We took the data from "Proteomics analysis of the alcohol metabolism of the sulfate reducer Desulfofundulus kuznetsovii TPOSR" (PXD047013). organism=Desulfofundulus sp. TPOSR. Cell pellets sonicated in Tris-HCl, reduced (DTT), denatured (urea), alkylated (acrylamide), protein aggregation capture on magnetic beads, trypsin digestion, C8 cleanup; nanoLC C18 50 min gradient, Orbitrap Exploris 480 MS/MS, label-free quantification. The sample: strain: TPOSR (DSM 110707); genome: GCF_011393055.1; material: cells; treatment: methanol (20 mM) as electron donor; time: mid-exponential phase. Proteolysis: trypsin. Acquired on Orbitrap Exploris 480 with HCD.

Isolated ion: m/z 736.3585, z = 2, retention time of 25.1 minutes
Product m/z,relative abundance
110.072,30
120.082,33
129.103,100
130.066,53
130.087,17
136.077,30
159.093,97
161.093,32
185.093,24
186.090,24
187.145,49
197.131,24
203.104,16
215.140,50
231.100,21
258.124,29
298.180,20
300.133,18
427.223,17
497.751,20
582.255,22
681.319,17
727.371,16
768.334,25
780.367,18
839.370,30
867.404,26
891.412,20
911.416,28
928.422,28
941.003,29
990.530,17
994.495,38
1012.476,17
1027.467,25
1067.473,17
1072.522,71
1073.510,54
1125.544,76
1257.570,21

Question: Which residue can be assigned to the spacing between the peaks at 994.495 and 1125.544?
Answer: Peak-to-peak difference 131.049; matches methionine (M), residue mass 131.040.

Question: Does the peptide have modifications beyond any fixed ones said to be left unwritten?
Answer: No, nothing to report.

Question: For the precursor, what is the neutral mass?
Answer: 1470.702 Da, obtained as 2 × (m/z − 1.00728).

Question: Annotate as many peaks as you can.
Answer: 110.072 immonium H, 159.093 immonium W, 161.093 y2, 185.093 internal TT-H2O, 186.090 internal GQ, 187.145 a2, 197.131 b2-H2O, 203.104 internal TT, 215.140 b2, 231.100 internal TE, 258.124 internal WA, 298.180 b3-H2O, 427.223 b4-H2O, 497.751 b9++, 928.422 y8, 994.495 b9, 1027.467 y9, 1125.544 b10, 1257.570 y11

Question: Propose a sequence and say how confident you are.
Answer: ITTEVGQHQMWAA - very strong

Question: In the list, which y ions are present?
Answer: y2, y8, y9 and y11.